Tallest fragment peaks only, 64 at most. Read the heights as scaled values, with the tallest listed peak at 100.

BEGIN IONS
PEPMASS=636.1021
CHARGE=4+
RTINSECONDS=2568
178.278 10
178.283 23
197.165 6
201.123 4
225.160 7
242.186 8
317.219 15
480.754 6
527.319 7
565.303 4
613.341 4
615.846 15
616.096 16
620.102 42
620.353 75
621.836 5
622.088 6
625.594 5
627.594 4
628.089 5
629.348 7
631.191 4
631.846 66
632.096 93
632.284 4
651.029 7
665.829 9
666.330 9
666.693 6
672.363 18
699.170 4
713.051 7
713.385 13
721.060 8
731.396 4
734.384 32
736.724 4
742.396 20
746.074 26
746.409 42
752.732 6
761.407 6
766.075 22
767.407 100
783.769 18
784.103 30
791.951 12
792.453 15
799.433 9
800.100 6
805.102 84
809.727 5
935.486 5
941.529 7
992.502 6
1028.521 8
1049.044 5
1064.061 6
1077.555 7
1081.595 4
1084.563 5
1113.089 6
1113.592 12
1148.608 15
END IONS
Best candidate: KLVGEM[Oxidation]REPFLQRPLGELDAVK
Assignment confidence: probable
Mods: oxidation on M6
Formula: C113H189N31O33S
Calculated monoisotopic mass: 2540.3785 Da
Explained intensity: 64%
Cleavages seen: 9 of 21
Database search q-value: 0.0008
Peaks accounted for:
ion	m/z
y20+++	767.41
p-NH3++++ isotope	632.10
y21+++	805.10
p-CH4SO++++ isotope	620.35
p-NH3++++	631.85
p-CH4SO++++	620.10
y19+++	734.38
b20+++	766.08
b19+++	742.40
y17+++	672.36
y14++ isotope	792.45
b20++	1148.61
y3+	317.22
y7-H2O+	713.39
y14++	791.95
b19++ isotope	1113.59
b2+	242.19
b5+	527.32
b2-NH3+	225.16
y9+	941.53
b19++	1113.09
y7+	731.40

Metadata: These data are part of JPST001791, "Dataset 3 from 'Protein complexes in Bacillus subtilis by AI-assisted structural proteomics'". Organism(s): Bacillus subtilis subsp. subtilis str. 168. Proteolytic enzyme: trypsin. Acquired on Orbitrap Fusion Lumos.